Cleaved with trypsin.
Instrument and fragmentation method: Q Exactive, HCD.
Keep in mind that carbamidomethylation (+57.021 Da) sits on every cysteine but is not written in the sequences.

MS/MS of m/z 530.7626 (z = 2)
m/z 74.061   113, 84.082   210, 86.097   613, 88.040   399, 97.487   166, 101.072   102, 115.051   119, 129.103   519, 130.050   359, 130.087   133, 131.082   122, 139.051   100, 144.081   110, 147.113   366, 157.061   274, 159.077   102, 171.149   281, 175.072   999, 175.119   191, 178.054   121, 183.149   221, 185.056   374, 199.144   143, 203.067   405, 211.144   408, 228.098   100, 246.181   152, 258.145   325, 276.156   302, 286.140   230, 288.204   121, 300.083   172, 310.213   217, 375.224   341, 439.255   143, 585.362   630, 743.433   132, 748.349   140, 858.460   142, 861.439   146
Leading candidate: DSDGTPLVEK
Confidence: 99%
Modified residues: none
Formula: C44H73N11O19
Precursor mass error: +2.1 ppm
Matched intensity: 72%
Order not fixed by the main ion series: D1-S2, G4-T5, P6-L7
Peak assignments:
  74.061 immonium T
  84.082 immonium K-NH3
  86.097 immonium L/I
  88.040 a1
  129.103 y1-H2O
  130.087 y1-NH3
  131.082 int. GT-CO
  147.113 y1
  159.077 int. GT
  175.072 a2
  183.149 int. PL-CO
  185.056 b2-H2O
  203.067 b2
  211.144 int. PL
  258.145 y2-H2O
  276.156 y2
  300.083 b3-H2O
  310.213 int. PLV
  375.224 y3
  439.255 int. PLVE
  585.362 y5
  743.433 y7
  858.460 y8